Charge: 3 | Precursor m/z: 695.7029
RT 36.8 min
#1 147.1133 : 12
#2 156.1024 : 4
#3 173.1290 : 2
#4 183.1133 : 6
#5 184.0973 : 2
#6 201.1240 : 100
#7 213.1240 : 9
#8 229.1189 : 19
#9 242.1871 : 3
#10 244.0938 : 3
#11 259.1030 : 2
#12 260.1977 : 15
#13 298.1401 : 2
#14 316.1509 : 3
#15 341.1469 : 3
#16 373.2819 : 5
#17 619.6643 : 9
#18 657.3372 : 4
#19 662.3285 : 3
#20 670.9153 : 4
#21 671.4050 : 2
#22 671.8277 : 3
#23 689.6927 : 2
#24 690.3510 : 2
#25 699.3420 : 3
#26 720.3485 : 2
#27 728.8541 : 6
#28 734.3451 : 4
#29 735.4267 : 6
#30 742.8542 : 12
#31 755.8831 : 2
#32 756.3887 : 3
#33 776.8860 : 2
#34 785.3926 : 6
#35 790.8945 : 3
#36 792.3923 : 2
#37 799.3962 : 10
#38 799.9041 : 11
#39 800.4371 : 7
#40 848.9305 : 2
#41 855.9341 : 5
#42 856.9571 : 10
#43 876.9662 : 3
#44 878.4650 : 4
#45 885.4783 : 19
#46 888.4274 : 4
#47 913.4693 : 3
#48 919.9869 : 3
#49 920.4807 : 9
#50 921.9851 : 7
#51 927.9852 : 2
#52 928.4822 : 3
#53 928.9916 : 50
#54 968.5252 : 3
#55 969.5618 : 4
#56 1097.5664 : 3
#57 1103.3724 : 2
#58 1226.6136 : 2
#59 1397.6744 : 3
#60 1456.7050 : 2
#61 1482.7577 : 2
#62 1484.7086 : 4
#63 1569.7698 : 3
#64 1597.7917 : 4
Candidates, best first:
  DLSGNEESKRPENLE[Methyl]ILK	possible, 50%
  DLSGNEESKRPE[Methyl]NLEILK	unlikely, 35%
Protein match: PH domain-containing protein DDB_G0275795 (DDB_G0275795, Q1ZXL0) | Species: Dictyostelium discoideum
Assigned peaks for the leading candidate: 147.1133 (y1); 201.1240 (a2); 229.1189 (b2); 242.1871 (y2-H2O); 244.0938 (internal NE); 259.1030 (internal SGN); 260.1977 (y2); 298.1401 (b3-H2O); 316.1509 (b3); 341.1469 (internal PEN); 373.2819 (y3); 619.6643 (y16+++); 671.8277 (b12++); 689.6927 (prec-H2O+++); 735.4267 (y12++); 785.3926 (b14++); 856.9571 (y14++); 876.9662 (y15-NH3++); 885.4783 (y15++); 919.9869 (y16-H2O++); 920.4807 (y16-NH3++); 928.9916 (y16++); 969.5618 (y8); 1569.7698 (b14)

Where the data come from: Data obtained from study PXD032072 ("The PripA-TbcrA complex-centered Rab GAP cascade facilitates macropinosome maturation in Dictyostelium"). The sample analysed here came from Dictyostelium discoideum. The digesting enzyme was trypsin. Spectra from Q Exactive, fragmentation method HCD.